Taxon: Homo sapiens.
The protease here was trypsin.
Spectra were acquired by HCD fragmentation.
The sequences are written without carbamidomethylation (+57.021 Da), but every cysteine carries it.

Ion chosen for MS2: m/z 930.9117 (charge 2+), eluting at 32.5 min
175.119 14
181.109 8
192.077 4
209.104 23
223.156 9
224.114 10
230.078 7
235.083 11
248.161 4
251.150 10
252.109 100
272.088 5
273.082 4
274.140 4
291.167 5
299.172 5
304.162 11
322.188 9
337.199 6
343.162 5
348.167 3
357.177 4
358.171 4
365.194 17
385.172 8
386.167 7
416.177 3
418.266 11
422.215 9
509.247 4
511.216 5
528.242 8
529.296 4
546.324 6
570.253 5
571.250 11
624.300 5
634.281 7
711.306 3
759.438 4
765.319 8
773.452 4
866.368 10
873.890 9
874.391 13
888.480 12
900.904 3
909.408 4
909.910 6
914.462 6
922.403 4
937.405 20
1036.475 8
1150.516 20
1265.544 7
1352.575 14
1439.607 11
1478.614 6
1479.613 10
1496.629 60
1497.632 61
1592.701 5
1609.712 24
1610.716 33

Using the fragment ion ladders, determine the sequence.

In neutral form, the 2+ precursor at m/z 930.9117 has a mass of 1859.809 Da.

Starting from water plus a proton (19.018), the y series reads from the C-terminus:
y1 175.119: +156.101 = R
y2 304.162: +129.043 = E
y? 634.281: +330.119 = a gap, left open
y? 765.319: +131.038 = M
y? 866.368: +101.049 = T
y? 937.405: +71.037 = A
y? 1036.475: +99.070 = V
y? 1150.516: +114.041 = N
y? 1265.544: +115.028 = D
y? 1352.575: +87.031 = S
y? 1439.607: +87.032 = S
y? 1496.629: +57.022 = G
y? 1609.712: +113.083 = L/I
Intact peptide (MH+) less the final y ion: 251.10 = possibly H + N

b series, N-terminal residue first, counted from a proton (1.007):
b2 252.109: +251.102 = possibly H + N
b3 365.194: +113.085 = L/I
b4 422.215: +57.021 = G
b5 509.247: +87.032 = S
b7 711.306: +202.059 = possibly A + M, or D + S

Putting the steps together: [gap 251.102]LGSSDNVATM[gap 330.119]ER. This is not a full sequence. Any L could be I.

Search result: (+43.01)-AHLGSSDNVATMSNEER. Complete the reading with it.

(+43.01)-AH accounts for the 251.102 gap (calc. 251.102).
SNE accounts for the 330.119 gap (calc. 330.118).
Total: 1859.807 Da calculated, 1859.809 Da from the precursor.

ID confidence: very strong
Ion assignments: 175.119: y(1), 304.162: y(2), 634.281: y(5), 765.319: y(6), 866.368: y(7), 937.405: y(8), 1036.475: y(9), 1150.516: y(10), 1265.544: y(11), 1352.575: y(12), 1439.607: y(13), 1496.629: y(14), 1609.712: y(15), 873.890: y(16)++, 252.109: b(2), 365.194: b(3), 422.215: b(4), 509.247: b(5), 711.306: b(7), 416.177: y(3)-NH3, 1478.614: y(14)-H2O, 1479.613: y(14)-NH3, 224.114: a(2), 337.199: a(3), 922.403: prec-NH3++, 223.156: internal HL-CO, 230.078: internal DN, 251.150: internal HL, 874.391: y(16)++ isotope, 1497.632: y(14) isotope, 1610.716: y(15) isotope